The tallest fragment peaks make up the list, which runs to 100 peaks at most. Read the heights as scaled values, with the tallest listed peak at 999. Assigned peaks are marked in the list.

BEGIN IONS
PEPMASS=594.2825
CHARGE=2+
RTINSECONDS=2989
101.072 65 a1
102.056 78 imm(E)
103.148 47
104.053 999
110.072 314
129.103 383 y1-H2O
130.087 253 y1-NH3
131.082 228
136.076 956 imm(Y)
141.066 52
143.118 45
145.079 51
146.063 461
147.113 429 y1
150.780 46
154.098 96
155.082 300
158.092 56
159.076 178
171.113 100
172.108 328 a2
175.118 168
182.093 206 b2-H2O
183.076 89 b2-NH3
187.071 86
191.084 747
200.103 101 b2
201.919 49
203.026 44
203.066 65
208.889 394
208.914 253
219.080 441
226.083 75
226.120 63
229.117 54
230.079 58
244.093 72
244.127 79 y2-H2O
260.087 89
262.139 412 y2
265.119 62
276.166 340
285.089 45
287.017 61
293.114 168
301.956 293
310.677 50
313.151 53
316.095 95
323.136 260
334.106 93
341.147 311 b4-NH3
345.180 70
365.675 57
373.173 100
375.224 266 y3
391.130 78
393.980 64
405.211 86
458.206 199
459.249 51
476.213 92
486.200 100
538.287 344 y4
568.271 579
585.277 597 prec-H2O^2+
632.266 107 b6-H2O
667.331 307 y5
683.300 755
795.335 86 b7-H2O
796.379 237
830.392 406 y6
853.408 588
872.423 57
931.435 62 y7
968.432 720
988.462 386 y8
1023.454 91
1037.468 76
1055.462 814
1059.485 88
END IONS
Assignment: QAGTYEYLDK
Estimated confidence: almost certain
Theoretical neutral mass: 1186.5506 Da
Backbone bonds with an ion: 8 of 9
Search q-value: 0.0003
Probably co-isolated: MSDGLDYETR (2+, m/z 593.75): 175.118 (y1), 219.080 (b2), 276.166 (y2), 334.106 (b3), 391.130 (b4), 405.211 (y3), 568.271 (y4), 683.300 (y5), 796.379 (y6), 853.408 (y7), 968.432 (y8), 1055.462 (y9)

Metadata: Taxonomy: Arabidopsis thaliana. Proteolysis: trypsin. Acquired on Q Exactive HF with HCD.